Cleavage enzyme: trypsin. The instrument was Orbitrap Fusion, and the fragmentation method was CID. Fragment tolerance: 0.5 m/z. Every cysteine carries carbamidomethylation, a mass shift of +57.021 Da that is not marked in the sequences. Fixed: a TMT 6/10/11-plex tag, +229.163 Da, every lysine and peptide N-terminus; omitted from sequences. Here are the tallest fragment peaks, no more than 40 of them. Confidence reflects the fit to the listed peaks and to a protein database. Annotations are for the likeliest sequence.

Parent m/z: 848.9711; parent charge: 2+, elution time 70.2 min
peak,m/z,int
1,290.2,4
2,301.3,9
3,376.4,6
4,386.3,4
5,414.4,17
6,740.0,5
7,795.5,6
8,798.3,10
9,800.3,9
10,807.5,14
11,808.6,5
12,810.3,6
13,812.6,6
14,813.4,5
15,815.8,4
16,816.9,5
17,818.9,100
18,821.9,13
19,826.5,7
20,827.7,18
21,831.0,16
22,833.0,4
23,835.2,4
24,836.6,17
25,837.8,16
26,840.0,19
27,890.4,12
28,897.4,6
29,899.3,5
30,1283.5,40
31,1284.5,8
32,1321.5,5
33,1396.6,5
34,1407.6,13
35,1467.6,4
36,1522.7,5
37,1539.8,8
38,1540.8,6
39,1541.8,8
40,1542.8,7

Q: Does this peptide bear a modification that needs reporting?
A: No reportable modification.

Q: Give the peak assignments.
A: 1283.5 (y_9), 840.0 (precursor-H2O^2), 414.4 (b_2), 798.3 (y_5), 301.3 (b_1), 800.3 (b_5), 1284.5 (y_9 iso1), 897.4 (y_6), 376.4 (y_1), 1396.6 (y_10), 899.3 (b_6), 1321.5 (b_10), 386.3 (a_2)

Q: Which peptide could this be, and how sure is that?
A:
* ALPCEVSTYAK, 99%